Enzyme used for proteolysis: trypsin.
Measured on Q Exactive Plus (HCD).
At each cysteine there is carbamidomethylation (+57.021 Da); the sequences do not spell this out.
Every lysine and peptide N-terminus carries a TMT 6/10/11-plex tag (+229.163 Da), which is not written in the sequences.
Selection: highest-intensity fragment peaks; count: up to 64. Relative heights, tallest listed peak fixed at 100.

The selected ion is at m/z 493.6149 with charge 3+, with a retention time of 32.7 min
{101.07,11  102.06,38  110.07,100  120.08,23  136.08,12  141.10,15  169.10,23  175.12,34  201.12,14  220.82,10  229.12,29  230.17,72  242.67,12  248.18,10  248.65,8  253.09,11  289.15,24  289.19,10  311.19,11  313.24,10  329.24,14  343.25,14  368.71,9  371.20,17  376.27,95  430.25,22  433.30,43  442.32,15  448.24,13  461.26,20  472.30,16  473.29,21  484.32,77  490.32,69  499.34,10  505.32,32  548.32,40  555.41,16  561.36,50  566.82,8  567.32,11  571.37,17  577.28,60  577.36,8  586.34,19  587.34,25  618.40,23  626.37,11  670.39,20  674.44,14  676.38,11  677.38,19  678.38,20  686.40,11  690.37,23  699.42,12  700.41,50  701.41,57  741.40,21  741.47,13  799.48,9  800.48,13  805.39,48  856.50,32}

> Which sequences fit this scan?
EAM(ox)LDLANK
Probability: 99%
Other contenders: none close

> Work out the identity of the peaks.
376.27 [y1], 490.32 [y2], 561.36 [y3], 674.44 [y4], 430.25 [b2], 577.28 [b3], 690.37 [b4], 805.39 [b5], 473.29 [y2-NH3], 626.37 [b4-CH4SO], 741.40 [b5-CH4SO], 102.06 [E immonium], 230.17 [cleaved tag]

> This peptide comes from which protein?
Formate dehydrogenase (DQK91_15335, A0A6P1ZEJ8), residues 171 to 179.

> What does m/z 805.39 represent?
It is b5 at m/z 805.39: the first 5 residues (EAMLD), charge 1+.

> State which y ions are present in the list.
y1, y2, y3 and y4.

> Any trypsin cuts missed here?
None present.